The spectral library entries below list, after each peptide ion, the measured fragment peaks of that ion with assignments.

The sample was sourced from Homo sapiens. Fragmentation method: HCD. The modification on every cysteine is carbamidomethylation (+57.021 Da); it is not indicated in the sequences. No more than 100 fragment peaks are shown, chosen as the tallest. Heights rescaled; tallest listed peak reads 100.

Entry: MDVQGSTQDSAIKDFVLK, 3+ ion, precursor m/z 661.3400
> 117.103 / 4.9
> 120.082 / 29.1 = Imm-F
> 129.103 / 22.7 = y1-H2O
> 130.087 / 13.1 = y1-NH3
> 136.077 / 22.3
> 147.114 / 27.0 = y1
> 157.098 / 6.3
> 174.060 / 8.7
> 187.109 / 13.7 = int. DV-CO
> 199.073 / 4.4
> 201.071 / 13.1
> 211.110 / 5.1
> 215.105 / 8.0 = int. DV
> 215.140 / 6.9
> 217.084 / 15.3
> 219.082 / 19.8 = a2
> 219.103 / 10.9
> 228.136 / 14.5 = int. VQ
> 233.167 / 7.7
> 242.188 / 4.2 = y2-H2O
> 243.135 / 8.0
> 245.079 / 31.6
> 247.077 / 100.0 = b2
> 253.120 / 4.9
> 260.199 / 29.3 = y2
> 263.105 / 4.4 = int. DF
> 300.138 / 4.5
> 318.151 / 4.2 = a3
> 343.163 / 4.3 = int. DVQ
> 346.146 / 25.8 = b3
> 347.231 / 6.9
> 356.151 / 7.3
> 359.268 / 6.2 = y3
> 363.173 / 7.0
> 372.267 / 4.4
> 382.169 / 5.7
> 389.254 / 5.4
> 471.218 / 7.7
> 489.212 / 5.2
> 490.271 / 5.6 = int. KDFV
> 504.282 / 5.4 = int. IKDF
> 506.338 / 15.6 = y4
> 510.812 / 6.7 = y9++
> 511.305 / 7.3
> 540.291 / 9.4
> 568.325 / 7.4 = y10++
> 582.338 / 4.6
> 591.315 / 11.6
> 603.357 / 9.3 = y5-H2O
> 621.368 / 11.2 = y5
> 623.846 / 7.9 = y11-NH3++
> 632.358 / 7.9 = y11++
> 673.878 / 5.7 = y12-H2O++
> 682.880 / 14.2 = y12++
> 698.418 / 4.2
> 700.373 / 4.5
> 706.345 / 11.4
> 726.397 / 13.0 = y13++
> 737.392 / 4.2
> 740.287 / 4.7
> 745.404 / 4.7
> 745.901 / 7.5 = y14-H2O++
> 746.402 / 14.9
> 749.464 / 20.0 = y6
> 751.347 / 23.1
> 754.908 / 84.5 = y14++
> 768.437 / 4.8
> 792.940 / 10.2
> 801.428 / 5.2
> 801.918 / 5.3
> 809.933 / 15.8 = y15-H2O++
> 810.428 / 58.4 = y15-NH3++
> 818.939 / 20.3 = y15++
> 829.410 / 4.9
> 831.431 / 9.0
> 832.435 / 18.2
> 833.437 / 25.4
> 845.488 / 5.6
> 850.416 / 13.7
> 851.432 / 10.0
> 853.413 / 8.7
> 862.549 / 11.9 = y7
> 868.474 / 14.6 = y16++
> 898.015 / 11.9
> 902.338 / 5.7
> 917.478 / 5.2 = y17-NH3++
> 925.986 / 12.8 = y17++
> 933.586 / 9.4 = y8
> 944.472 / 4.8
> 961.478 / 11.8
> 962.482 / 19.4
> 1003.466 / 4.6
> 1020.619 / 15.8 = y9
> 1074.558 / 5.1
> 1075.566 / 12.4
> 1135.645 / 17.0 = y10
> 1249.620 / 5.5
> 1263.708 / 7.6 = y11
> 1364.753 / 4.5 = y12
> 1509.809 / 4.8
Est. probability: 0.99

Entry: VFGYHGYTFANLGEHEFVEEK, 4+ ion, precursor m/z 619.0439
> 110.072 / 35.8 = Imm-H
> 120.081 / 100.0 = Imm-F
> 120.089 / 5.3
> 129.103 / 29.4 = y1-H2O
> 130.087 / 15.1 = y1-NH3
> 136.076 / 18.5 = Imm-Y
> 147.113 / 26.9 = y1
> 171.077 / 4.6
> 175.119 / 5.0
> 188.103 / 13.6
> 193.097 / 4.9
> 200.139 / 5.1
> 201.124 / 10.7 = int. VE-CO
> 207.113 / 5.7
> 214.119 / 5.4
> 216.099 / 10.6
> 219.150 / 80.0 = a2
> 221.130 / 13.0
> 229.118 / 13.5 = int. VE
> 244.166 / 6.5
> 247.144 / 16.0 = b2
> 255.019 / 5.9
> 256.003 / 4.7
> 258.145 / 32.2 = y2-H2O
> 273.030 / 18.1
> 276.156 / 21.9 = y2
> 284.011 / 44.5
> 285.156 / 4.7 = int. NLG
> 287.009 / 10.7
> 297.030 / 13.1
> 300.156 / 4.7 = int. LGE
> 315.041 / 18.1
> 323.136 / 12.3
> 340.142 / 14.7
> 341.146 / 27.1
> 350.983 / 12.0
> 358.153 / 17.0 = int. GYH
> 387.188 / 17.1 = y3-H2O
> 415.173 / 11.9 = int. GYHG
> 454.983 / 5.3
> 455.969 / 4.8
> 459.224 / 12.5 = y7++
> 471.989 / 17.2
> 475.227 / 4.8
> 477.227 / 12.0
> 496.995 / 25.4
> 497.986 / 7.0
> 505.224 / 12.6 = int. FGYH
> 507.975 / 15.1
> 509.992 / 20.2
> 515.949 / 5.4
> 552.254 / 13.4 = y9++
> 608.802 / 12.3 = y10++
> 609.296 / 6.6
> 609.831 / 24.2
> 614.286 / 4.7
> 634.322 / 7.1
> 651.337 / 11.6 = y5
> 663.642 / 6.1
> 664.305 / 6.9
> 665.813 / 5.8 = y11++
> 669.647 / 42.7 = y17+++
> 690.354 / 5.9
> 701.339 / 7.0 = y12++
> 701.838 / 11.8 = y12++ M+1
> 737.346 / 13.3
> 743.008 / 31.5 = y19+++
> 771.344 / 4.7
> 775.369 / 5.8
> 780.371 / 12.8 = y6
> 781.389 / 15.4
> 786.369 / 6.2
> 787.034 / 6.1
> 792.033 / 61.6 = y20+++
> 808.352 / 4.7
> 825.390 / 13.7 = y14++
> 826.370 / 6.6
> 862.384 / 5.4
> 894.488 / 4.7
> 899.420 / 4.6 = y7-H2O
> 906.934 / 5.5 = y15++
> 907.425 / 13.9
> 911.918 / 5.7 = b16++
> 917.440 / 20.9 = y7
> 926.437 / 5.0 = y16-H2O++
> 935.446 / 27.5 = y16++
> 935.935 / 20.9
> 936.425 / 20.3
> 1003.970 / 5.8 = y17++
> 1011.436 / 12.4
> 1013.517 / 4.6
> 1037.505 / 5.0
> 1046.481 / 13.6 = y8
> 1049.972 / 6.3
> 1103.507 / 35.1 = y9
> 1104.524 / 20.8
> 1105.510 / 5.4 = y19-NH3++
> 1158.510 / 5.2
> 1216.577 / 4.8 = y10
> 2349.440 / 4.7
Est. probability: 0.99

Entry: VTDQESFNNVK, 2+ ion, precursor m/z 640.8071
> 128.107 / 33.0
> 128.116 / 2.5
> 129.102 / 10.8 = y1-H2O
> 130.086 / 9.7 = y1-NH3
> 133.060 / 12.5
> 136.075 / 8.4
> 138.091 / 4.7
> 147.113 / 20.3 = y1
> 155.117 / 7.6
> 171.076 / 4.2
> 173.128 / 79.3 = a2
> 173.142 / 4.2
> 183.113 / 12.1 = b2-H2O
> 189.087 / 3.4 = int. TD-CO
> 199.071 / 4.3 = int. TD-H2O
> 201.123 / 59.4 = b2
> 213.993 / 3.3
> 217.080 / 17.4 = int. TD
> 226.082 / 3.9
> 226.154 / 2.3
> 227.066 / 8.4
> 229.093 / 2.8 = int. NN
> 241.081 / 4.3
> 244.092 / 26.9 = int. DQ
> 246.181 / 12.4 = y2
> 249.159 / 14.9
> 255.018 / 10.7
> 256.004 / 5.1
> 256.998 / 3.3
> 258.109 / 9.9 = int. QE
> 274.013 / 8.3
> 277.154 / 4.2
> 280.014 / 4.6
> 284.008 / 24.3
> 294.951 / 10.5
> 295.010 / 3.1
> 297.029 / 3.5
> 298.020 / 2.6
> 298.139 / 21.6 = b3-H2O
> 305.990 / 4.4
> 310.101 / 2.6
> 313.023 / 5.0
> 315.040 / 21.2
> 316.150 / 9.9 = b3
> 323.259 / 2.4
> 328.112 / 2.3
> 328.161 / 3.7 = int. NNV
> 333.176 / 13.5
> 343.197 / 2.5 = y3-NH3
> 345.138 / 13.8 = int. TDQ
> 356.108 / 4.3
> 360.225 / 20.1 = y3
> 373.135 / 7.8 = int. DQE
> 376.159 / 2.5 = int. FNN
> 405.862 / 4.9
> 444.206 / 3.5 = b4
> 453.968 / 3.0
> 454.973 / 20.0
> 457.237 / 4.9 = y4-NH3
> 463.196 / 3.3 = int. SFNN
> 464.959 / 3.0
> 471.987 / 13.8
> 474.266 / 20.2 = y4
> 474.730 / 11.9
> 475.184 / 2.8
> 478.971 / 9.7
> 483.235 / 2.6 = y8++
> 496.989 / 16.7
> 507.969 / 4.9
> 518.976 / 2.6
> 523.231 / 8.6
> 531.754 / 2.8
> 562.267 / 9.8
> 565.249 / 3.5
> 573.254 / 3.7 = b5
> 574.249 / 4.7
> 582.764 / 9.8 = y10-NH3++
> 591.776 / 3.2
> 621.334 / 34.6 = y5
> 631.813 / 2.6
> 633.319 / 3.2
> 691.327 / 4.5
> 703.274 / 2.6
> 704.355 / 10.4
> 708.367 / 100.0 = y6
> 803.430 / 3.5
> 819.398 / 9.8 = y7-H2O
> 837.408 / 78.6 = y7
> 931.415 / 3.9
> 947.455 / 3.3 = y8-H2O
> 948.445 / 39.4 = y8-NH3
> 965.469 / 20.4 = y8
> 1003.510 / 14.3
> 1009.232 / 2.8
> 1045.461 / 3.6
> 1063.470 / 19.1 = y9-NH3
> 1080.492 / 82.0 = y9
> 1164.530 / 9.8
> 1181.533 / 28.7 = y10
> 1306.363 / 3.0
Est. probability: 0.99

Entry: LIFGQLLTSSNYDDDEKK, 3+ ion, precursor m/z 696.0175
> 146.335 / 2.2
> 147.113 / 13.5 = y1
> 156.077 / 6.1
> 157.097 / 8.1
> 159.091 / 8.6
> 171.076 / 6.0
> 175.119 / 16.2
> 183.113 / 4.4
> 183.148 / 3.6
> 185.092 / 6.2
> 186.087 / 4.0
> 199.181 / 100.0 = a2
> 201.122 / 8.5
> 209.103 / 6.4
> 214.154 / 3.7
> 215.140 / 3.3
> 219.079 / 7.2
> 222.123 / 7.4
> 227.175 / 33.1 = b2
> 229.117 / 3.9
> 233.095 / 3.0
> 233.164 / 14.3
> 235.117 / 4.2
> 247.074 / 3.1
> 251.150 / 4.9
> 253.129 / 17.0
> 261.158 / 7.7
> 268.827 / 3.4
> 275.206 / 6.7 = y2
> 290.166 / 3.5
> 291.284 / 3.2
> 293.114 / 4.6
> 299.171 / 8.1 = int. GQL
> 312.152 / 3.9
> 325.148 / 5.3
> 329.184 / 3.8
> 333.156 / 34.6 = int. FGQ
> 350.134 / 6.4
> 375.234 / 15.1
> 401.223 / 3.9
> 412.259 / 4.2
> 418.241 / 5.2
> 446.237 / 15.9 = int. IFGQ
> 470.185 / 3.8
> 480.190 / 4.2
> 504.277 / 6.6
> 506.235 / 4.2
> 519.275 / 6.4 = y4
> 524.759 / 5.8
> 531.190 / 4.9
> 531.333 / 5.9
> 534.256 / 5.2
> 616.301 / 6.1 = y5-H2O
> 617.366 / 5.7
> 634.306 / 6.5 = y5
> 653.792 / 65.9
> 671.320 / 4.4
> 688.300 / 13.9
> 749.334 / 4.6 = y6
> 764.865 / 5.6
> 768.368 / 15.3
> 771.372 / 5.1
> 810.394 / 4.7
> 856.902 / 7.7 = y15++
> 863.427 / 8.9
> 867.371 / 5.0
> 868.385 / 6.5
> 869.357 / 7.0
> 879.976 / 5.5
> 913.411 / 5.2
> 930.434 / 29.3 = y16++
> 949.457 / 6.3
> 987.479 / 5.2
> 1026.445 / 6.0 = y8
> 1113.464 / 17.5 = y9
> 1174.014 / 5.0
> 1200.488 / 27.3 = y10
> 1209.531 / 25.2
> 1301.553 / 47.8 = y11
> 1414.621 / 14.9 = y12
> 1415.650 / 14.0
> 1416.577 / 6.0
> 1527.694 / 7.1 = y13
Est. probability: 0.99

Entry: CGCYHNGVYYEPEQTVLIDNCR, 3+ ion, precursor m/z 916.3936
> 101.071 / 4.6 = Imm-Q
> 101.615 / 2.7
> 107.337 / 2.7
> 120.080 / 5.3
> 129.102 / 2.7
> 129.256 / 2.8
> 133.043 / 4.1 = a1
> 136.076 / 47.5 = Imm-Y
> 156.888 / 2.6
> 161.467 / 3.0
> 173.128 / 3.6 = int. TV-CO
> 175.118 / 6.3 = y1
> 184.885 / 2.8
> 187.107 / 13.5
> 191.175 / 2.7
> 191.193 / 3.1
> 199.107 / 13.4 = int. EP-CO
> 201.123 / 3.8 = int. TV
> 203.103 / 5.6
> 209.092 / 3.4 = int. EP-H2O
> 212.102 / 6.1
> 213.084 / 2.9
> 227.103 / 21.1 = int. EP
> 244.128 / 6.3
> 282.491 / 3.1
> 289.209 / 3.3
> 293.113 / 6.3 = int. YE
> 299.138 / 4.5 = int. YY-CO
> 327.132 / 5.0 = int. YY
> 335.148 / 4.1 = y2
> 343.173 / 3.5
> 355.161 / 41.0 = int. PEQ
> 411.197 / 2.9
> 420.177 / 3.1
> 438.196 / 24.7
> 449.190 / 26.6 = y3
> 456.215 / 5.0
> 460.678 / 6.5
> 468.223 / 15.4
> 472.218 / 21.4
> 474.675 / 11.3 = b8++
> 486.233 / 17.6
> 527.278 / 4.2
> 537.263 / 5.9
> 547.691 / 5.1 = b9-NH3++
> 549.225 / 3.6
> 550.779 / 5.8 = y9-H2O++
> 556.205 / 21.0 = b9++
> 557.311 / 10.5
> 564.218 / 41.9 = y4
> 565.211 / 8.0
> 567.293 / 4.5
> 585.303 / 21.9
> 623.737 / 5.7
> 663.822 / 11.9 = y11-H2O++
> 669.297 / 3.6
> 672.830 / 30.4 = y11++
> 674.312 / 12.4
> 677.301 / 57.8 = y5
> 686.342 / 6.8
> 693.743 / 4.6 = b11-NH3++
> 696.329 / 4.8
> 714.343 / 37.4
> 773.358 / 4.5 = y6-NH3
> 790.386 / 100.0 = y6
> 860.375 / 4.1
> 889.454 / 40.5 = y7
> 907.920 / 3.7
> 921.357 / 13.5
> 930.356 / 6.5
> 948.340 / 37.3 = b8
> 970.888 / 4.8 = b16-NH3++
> 990.507 / 37.7 = y8
> 991.486 / 14.9
> 1101.537 / 5.4 = y9-NH3
> 1105.414 / 4.6
> 1111.406 / 27.3 = b9
> 1118.549 / 17.2 = y9
> 1119.538 / 4.5
> 1274.452 / 14.4 = b10
> 1344.661 / 41.8 = y11
> 1403.503 / 43.9 = b11
> 2682.670 / 5.3
Est. probability: 0.99